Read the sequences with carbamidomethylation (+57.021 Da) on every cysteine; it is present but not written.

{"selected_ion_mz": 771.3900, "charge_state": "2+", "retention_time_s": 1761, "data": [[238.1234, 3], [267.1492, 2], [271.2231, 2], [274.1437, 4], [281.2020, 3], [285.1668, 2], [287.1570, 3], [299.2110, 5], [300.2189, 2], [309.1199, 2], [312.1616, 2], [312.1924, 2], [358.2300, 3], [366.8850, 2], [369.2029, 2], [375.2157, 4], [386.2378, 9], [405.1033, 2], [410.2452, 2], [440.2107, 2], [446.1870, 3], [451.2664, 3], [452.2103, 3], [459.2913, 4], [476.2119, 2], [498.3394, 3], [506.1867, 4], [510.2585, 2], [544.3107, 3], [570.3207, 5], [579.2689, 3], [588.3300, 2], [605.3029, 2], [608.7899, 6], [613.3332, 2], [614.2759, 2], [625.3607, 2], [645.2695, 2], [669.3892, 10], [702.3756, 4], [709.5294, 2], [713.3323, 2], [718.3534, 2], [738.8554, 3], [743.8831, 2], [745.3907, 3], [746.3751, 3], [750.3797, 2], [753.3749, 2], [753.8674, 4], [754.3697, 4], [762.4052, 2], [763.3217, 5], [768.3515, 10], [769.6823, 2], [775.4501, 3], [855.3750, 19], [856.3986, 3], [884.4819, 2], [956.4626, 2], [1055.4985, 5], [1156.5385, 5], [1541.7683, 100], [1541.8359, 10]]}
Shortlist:
* GKISTTVSGFTCQR | 0.90
Chemical formula: C64H108N20O22S
Calculated monoisotopic mass: 1540.7668 Da
Error: -0.9 ppm
Observed mass: 1540.765 Da
Order not fixed by the main ion series: G1-I3, G9-R14
Interpreted peaks: 768.3515 y_6, 855.3750 y_7, 1055.4985 y_9, 1156.5385 y_10, 299.2110 b_3, 386.2378 b_4, 588.3300 b_6, 285.1668 y_2-H2O, 446.1870 y_3-NH3, 281.2020 b_3-H2O, 570.3207 b_6-H2O, 669.3892 b_7-H2O, 1541.7683 parent

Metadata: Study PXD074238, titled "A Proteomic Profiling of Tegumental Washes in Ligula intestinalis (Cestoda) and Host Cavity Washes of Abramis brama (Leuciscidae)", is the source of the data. Digestion: trypsin. Acquisition instrument: timsTOF Pro.